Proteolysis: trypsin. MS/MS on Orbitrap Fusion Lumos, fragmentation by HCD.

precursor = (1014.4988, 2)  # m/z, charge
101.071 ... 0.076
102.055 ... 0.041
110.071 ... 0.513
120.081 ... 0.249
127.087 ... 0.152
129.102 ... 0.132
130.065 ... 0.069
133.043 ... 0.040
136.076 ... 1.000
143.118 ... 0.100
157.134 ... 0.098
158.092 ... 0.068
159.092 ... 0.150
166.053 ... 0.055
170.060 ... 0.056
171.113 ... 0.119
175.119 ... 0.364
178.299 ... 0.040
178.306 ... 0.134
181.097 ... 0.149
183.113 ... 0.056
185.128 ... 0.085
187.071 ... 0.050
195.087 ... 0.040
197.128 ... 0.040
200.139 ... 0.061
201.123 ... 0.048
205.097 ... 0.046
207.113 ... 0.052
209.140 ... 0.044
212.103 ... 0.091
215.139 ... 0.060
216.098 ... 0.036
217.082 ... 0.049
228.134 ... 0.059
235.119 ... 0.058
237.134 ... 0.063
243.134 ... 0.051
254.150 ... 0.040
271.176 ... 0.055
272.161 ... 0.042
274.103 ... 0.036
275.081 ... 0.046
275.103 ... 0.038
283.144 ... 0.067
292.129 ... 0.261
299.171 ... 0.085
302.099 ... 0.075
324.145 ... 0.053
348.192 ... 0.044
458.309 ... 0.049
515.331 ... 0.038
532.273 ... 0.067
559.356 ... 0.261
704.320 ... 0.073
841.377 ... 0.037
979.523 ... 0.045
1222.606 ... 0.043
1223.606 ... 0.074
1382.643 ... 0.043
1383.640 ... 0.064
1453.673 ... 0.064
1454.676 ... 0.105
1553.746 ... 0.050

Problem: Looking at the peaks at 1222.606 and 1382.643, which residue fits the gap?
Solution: Delta = 160.037; match: cysteine (C) with carbamidomethylation (residue mass 160.031).

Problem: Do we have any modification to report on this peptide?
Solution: Yes (carbamidomethylation on C7).

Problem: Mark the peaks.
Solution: y1 (175.119) | y4 (458.309) | y5 (559.356) | y9 (979.523) | y12 (1222.606) | y13 (1382.643) | y14 (1453.673) | b2 (185.128) | b3 (348.192) | y1-NH3 (158.092) | y2-NH3 (271.176) | a2 (157.134) | int(TGL-H2O) (254.150) | int(TGL) (272.161) | int(TGD) (274.103) | int(C[Carbamidomethyl]GG) (275.081) | int(QVA) (299.171) | immonium Q (101.071) | immonium E (102.055) | immonium F (120.081) | immonium C(cam) (133.043) | immonium Y (136.076) | y13 iso1 (1383.640) | y14 iso1 (1454.676)

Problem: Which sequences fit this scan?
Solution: ALYQVAC[Carbamidomethyl]GGEFTGDTGLIR
Chance of being right: 99%
Next best: n/a

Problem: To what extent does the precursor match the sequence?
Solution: Calculation gives m/z 1014.4964, hence an error of +2.4 ppm.

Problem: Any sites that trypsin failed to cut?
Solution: Missed sites: 0.

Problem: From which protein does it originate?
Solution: Cubilin (O3P69_001286, A0AAW0URK2), residues 1569 to 1587.

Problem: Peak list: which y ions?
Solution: y1, y4, y5, y9, y12, y13 and y14.